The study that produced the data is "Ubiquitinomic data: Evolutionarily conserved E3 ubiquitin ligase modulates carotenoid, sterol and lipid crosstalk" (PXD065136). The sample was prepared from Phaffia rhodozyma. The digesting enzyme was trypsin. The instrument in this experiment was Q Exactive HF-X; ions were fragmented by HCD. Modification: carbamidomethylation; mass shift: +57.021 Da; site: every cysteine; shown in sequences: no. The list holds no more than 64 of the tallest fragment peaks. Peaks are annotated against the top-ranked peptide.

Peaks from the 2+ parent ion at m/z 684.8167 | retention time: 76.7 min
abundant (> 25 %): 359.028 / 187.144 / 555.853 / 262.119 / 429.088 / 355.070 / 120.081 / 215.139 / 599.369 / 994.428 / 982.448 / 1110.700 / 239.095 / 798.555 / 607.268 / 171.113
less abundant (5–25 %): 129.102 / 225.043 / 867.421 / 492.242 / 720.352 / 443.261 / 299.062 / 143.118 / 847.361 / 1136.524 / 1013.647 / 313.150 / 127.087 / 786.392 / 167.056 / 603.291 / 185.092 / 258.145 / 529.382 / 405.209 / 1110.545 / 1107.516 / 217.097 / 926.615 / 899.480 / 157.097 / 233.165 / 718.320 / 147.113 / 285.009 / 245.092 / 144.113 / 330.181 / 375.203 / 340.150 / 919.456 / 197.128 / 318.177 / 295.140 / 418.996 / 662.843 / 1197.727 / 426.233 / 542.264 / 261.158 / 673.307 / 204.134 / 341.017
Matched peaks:
147.113: y1
443.261: y4
603.291: y5
718.320: y6
847.361: y7
994.428: y8
1107.516: y9
262.119: b2
375.203: b3
129.102: y1-H2O
426.233: y4-NH3
245.092: b2-NH3
120.081: F immonium
Assignment: FNIFEDCPQAK, high, 99%
Modified residues: only the fixed ones; Molecular formula: C61H89N15O19S; Mass error: +0.6 ppm; Matched intensity: 20%; Bonds covered: 7 of 10; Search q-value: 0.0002; Species: Phaffia rhodozyma; Order not shown by the fragments: F1-N2, P8-A10